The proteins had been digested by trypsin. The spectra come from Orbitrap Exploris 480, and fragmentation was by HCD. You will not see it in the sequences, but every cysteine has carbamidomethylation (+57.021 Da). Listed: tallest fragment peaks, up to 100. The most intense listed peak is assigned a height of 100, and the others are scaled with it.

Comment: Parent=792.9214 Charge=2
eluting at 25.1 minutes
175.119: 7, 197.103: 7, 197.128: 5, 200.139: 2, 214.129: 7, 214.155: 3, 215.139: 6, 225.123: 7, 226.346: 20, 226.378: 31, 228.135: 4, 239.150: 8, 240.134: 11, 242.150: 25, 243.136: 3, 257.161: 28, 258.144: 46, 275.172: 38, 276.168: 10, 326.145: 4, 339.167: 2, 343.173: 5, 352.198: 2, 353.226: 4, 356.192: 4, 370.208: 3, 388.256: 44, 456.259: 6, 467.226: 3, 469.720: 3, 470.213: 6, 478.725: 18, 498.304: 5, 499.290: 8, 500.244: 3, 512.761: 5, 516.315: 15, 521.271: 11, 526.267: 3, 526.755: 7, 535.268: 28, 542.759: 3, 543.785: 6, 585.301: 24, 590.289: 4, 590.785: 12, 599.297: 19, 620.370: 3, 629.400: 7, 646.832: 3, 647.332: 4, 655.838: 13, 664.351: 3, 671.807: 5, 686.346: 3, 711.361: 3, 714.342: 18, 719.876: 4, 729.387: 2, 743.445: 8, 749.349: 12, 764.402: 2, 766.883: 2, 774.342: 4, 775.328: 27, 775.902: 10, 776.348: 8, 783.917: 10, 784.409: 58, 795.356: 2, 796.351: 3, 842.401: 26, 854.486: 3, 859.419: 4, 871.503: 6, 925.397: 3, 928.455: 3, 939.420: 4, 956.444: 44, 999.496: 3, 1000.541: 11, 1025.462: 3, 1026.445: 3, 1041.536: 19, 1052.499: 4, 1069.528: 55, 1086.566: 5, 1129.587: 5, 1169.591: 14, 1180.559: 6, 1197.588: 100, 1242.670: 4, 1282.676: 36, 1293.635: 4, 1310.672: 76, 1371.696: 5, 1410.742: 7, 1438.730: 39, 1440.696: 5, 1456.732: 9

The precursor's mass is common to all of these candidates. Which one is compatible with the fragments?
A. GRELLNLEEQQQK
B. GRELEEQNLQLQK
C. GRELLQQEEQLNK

Choice B, GRELEEQNLQLQK. In terms of matched b and y ions, the counts are 13 for A, 25 for B and 10 for C.

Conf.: 0.99
Fragment ions:
| m/z | ion |
|---|---|
| 1197.588 | b10 |
| 1310.672 | b11 |
| 784.409 | precursor-NH3^2+ |
| 1069.528 | b9 |
| 258.144 | y2-NH3 |
| 956.444 | b8 |
| 388.256 | y3 |
| 1438.730 | b12 |
| 275.172 | y2 |
| 1282.676 | a11 |
| 535.268 | b9^2+ |
| 257.161 | y2-H2O |
| 842.401 | b7 |
| 242.150 | internal-LQ |
| 585.301 | b5 |
| 599.297 | b10^2+ |
| 1041.536 | a9 |
| 714.342 | b6 |
| 478.725 | b8^2+ |
| 516.315 | y4 |
| 1169.591 | a10 |
| 655.838 | b11^2+ |
| 590.785 | b10-NH3^2+ |
| 1000.541 | y8 |
| 783.917 | precursor-H2O^2+ |
| 499.290 | y4-NH3 |
| 743.445 | y6 |
| 526.755 | b9-NH3^2+ |
| 1410.742 | a12 |
| 629.400 | y5 |
| 225.123 | internal-EL-H2O |
| 214.129 | b2 |
| 197.103 | b2-NH3 |
| 871.503 | y7 |
| 470.213 | b8-NH3^2+ |
| 456.259 | b4 |
| 1180.559 | b10-NH3 |
| 215.139 | internal-EL-CO |
| 1129.587 | y9 |
| 498.304 | y4-H2O |
| 343.173 | b3 |
| 326.145 | b3-NH3 |
| 647.332 | b11-NH3^2+ |
| 590.289 | b10-H2O^2+ |
| 356.192 | internal-QNL |
| 228.135 | internal-NL |
| 719.876 | b12^2+ |
| 939.420 | b8-NH3 |
| 1242.670 | y10 |
| 1293.635 | b11-NH3 |
| 1052.499 | b9-NH3 |
| 214.155 | internal-LQ-CO |
| 526.267 | b9-H2O^2+ |
| 370.208 | internal-QLQ |
| 928.455 | a8 |
| 646.832 | b11-H2O^2+ |
| 686.346 | a6 |
| 711.361 | b12-NH3^2+ |
| 469.720 | b8-H2O^2+ |
| 243.136 | internal-EL |
| 200.139 | internal-NL-CO |